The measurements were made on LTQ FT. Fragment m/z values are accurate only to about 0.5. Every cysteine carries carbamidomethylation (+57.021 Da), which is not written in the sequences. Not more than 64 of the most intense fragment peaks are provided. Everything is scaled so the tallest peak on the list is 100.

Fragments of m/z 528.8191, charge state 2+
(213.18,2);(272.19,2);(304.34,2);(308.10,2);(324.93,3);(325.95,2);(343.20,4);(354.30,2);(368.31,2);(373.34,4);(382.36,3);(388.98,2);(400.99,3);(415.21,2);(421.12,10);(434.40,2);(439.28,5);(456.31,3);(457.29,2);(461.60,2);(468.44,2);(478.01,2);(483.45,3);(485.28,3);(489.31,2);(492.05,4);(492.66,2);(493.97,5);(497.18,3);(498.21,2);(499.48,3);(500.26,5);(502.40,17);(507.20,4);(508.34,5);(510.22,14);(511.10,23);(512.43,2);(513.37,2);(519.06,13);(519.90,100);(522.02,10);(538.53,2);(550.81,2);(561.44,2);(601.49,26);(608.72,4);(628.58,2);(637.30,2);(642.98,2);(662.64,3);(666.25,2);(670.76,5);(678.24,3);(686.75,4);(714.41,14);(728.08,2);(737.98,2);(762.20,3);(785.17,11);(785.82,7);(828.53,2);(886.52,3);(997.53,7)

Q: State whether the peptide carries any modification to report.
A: Yes. What should be reported: oxidation on K10.

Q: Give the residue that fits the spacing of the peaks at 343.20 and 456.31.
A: Gap of 113.11 observed, consistent with residue mass 113.08 for leucine or isoleucine (L/I).

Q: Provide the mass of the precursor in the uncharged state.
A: Mass (neutral) 1055.624 Da, computed as (m/z − 1.00728) × 2.

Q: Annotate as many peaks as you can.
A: y3 = 373.34, y4 = 502.40, y5 = 601.49, y6 = 714.41, b4 = 343.20, b5 = 456.31, y4-NH3 = 485.28, prec-H2O^2 = 519.90

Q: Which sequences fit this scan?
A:
1. AISALVEIPK(ox) (confidence 98%)

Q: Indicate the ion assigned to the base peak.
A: mz=519.90; ion=prec-H2O^2; description=the whole peptide after loss of water